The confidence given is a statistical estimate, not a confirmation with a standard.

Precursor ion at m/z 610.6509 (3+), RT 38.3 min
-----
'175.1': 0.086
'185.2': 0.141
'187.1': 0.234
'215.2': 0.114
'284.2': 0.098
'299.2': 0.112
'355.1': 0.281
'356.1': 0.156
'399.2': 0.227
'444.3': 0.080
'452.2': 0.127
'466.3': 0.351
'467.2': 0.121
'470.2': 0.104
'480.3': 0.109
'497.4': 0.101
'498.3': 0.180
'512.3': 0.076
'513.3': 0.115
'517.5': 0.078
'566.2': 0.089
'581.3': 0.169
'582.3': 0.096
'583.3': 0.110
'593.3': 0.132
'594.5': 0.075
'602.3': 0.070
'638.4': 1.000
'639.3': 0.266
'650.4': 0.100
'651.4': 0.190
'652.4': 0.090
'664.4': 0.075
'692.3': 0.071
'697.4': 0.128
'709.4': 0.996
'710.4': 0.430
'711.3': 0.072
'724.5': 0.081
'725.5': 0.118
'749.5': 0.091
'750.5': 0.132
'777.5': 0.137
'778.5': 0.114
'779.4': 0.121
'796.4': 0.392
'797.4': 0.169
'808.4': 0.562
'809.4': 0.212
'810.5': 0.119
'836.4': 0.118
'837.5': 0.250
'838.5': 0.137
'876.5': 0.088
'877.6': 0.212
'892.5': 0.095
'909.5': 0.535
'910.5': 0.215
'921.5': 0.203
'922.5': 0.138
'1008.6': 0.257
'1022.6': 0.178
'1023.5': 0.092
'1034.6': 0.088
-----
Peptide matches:
* LANPDADVLLVAGDGSFR - high
PTMs: none | Chemical formula: C80H128N22O27 | Theoretical neutral mass: 1828.9319 Da | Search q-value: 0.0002 | Neutral mass: 1828.931 Da | Stretches of unproven order: L1-A2, P4-D7, G15-F17
Interpreted peaks:
- y1+, 175.1
- b2+, 185.2
- b3+, 299.2
- y4+, 466.3
- y4+ iso1, 467.2
- y5+, 581.3
- y6+, 638.4
- y6+ iso1, 639.3
- y7-NH3+, 692.3
- b7+, 697.4
- y7+, 709.4
- y7+ iso1, 710.4
- b8-NH3+, 779.4
- b8+, 796.4
- b8+ iso1, 797.4
- y8+, 808.4
- y8+ iso1, 809.4
- b9+, 909.5
- b9+ iso1, 910.5
- y9+, 921.5
- y9+ iso1, 922.5
- b10+, 1022.6
- b10+ iso1, 1023.5
- y10+, 1034.6

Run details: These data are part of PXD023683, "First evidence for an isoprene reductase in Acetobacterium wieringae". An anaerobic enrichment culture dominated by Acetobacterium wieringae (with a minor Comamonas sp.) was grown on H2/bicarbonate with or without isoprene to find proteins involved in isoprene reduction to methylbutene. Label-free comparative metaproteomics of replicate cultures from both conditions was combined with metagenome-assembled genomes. Conditions of this sample: organism: enrichment culture (Acetobacterium wieringae and Comamonas sp.); material: cells; medium: H2/bicarbonate minimal medium; treatment: isoprene; time: 10 days. Proteins were digested with trypsin. Data were collected with HCD fragmentation on Orbitrap Fusion Lumos. Low-resolution MS/MS; allow 0.5 m/z on fragment masses.